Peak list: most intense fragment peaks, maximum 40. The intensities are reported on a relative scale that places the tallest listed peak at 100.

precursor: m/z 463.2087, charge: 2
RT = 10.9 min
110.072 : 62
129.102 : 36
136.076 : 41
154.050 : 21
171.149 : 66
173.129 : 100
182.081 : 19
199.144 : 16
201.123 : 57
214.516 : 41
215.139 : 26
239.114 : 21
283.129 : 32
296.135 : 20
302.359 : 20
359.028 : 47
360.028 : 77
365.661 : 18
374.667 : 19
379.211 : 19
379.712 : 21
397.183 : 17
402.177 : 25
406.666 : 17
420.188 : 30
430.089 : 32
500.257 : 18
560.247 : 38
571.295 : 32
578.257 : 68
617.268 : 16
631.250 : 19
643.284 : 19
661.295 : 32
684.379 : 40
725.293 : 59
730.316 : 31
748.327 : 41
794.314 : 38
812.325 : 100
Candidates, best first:
1) LSM[Oxidation]GTHTY, 99%
Elemental formula: C39H60N10O14S
Mass error: +1.9 ppm
Matched intensity: 59%
Bond coverage: 6 of 7
Measured neutral mass: 924.403 Da
Stretches of unproven order: G4-T5
Identified fragments:
* 110.072 = H immonium
* 136.076 = Y immonium
* 173.129 = a2+
* 182.081 = y1+
* 201.123 = b2+
* 239.114 = int(TH)
* 283.129 = y2+
* 296.135 = int(GTH)
* 374.667 = y7-CH4SO++
* 397.183 = int(GTHT)
* 402.177 = y3-H2O+
* 406.666 = y7++
* 420.188 = y3+
* 560.247 = y5-H2O+
* 578.257 = y5+
* 643.284 = b6+
* 661.295 = y6-CH4SO+
* 725.293 = y6+
* 748.327 = y7-CH4SO+
* 794.314 = y7-H2O+
* 812.325 = y7+

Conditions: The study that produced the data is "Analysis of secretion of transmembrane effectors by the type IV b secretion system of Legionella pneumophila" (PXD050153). The biological source of the sample is Legionella pneumophila. Proteins were digested with trypsin. Instrument: Q Exactive; fragmentation: HCD.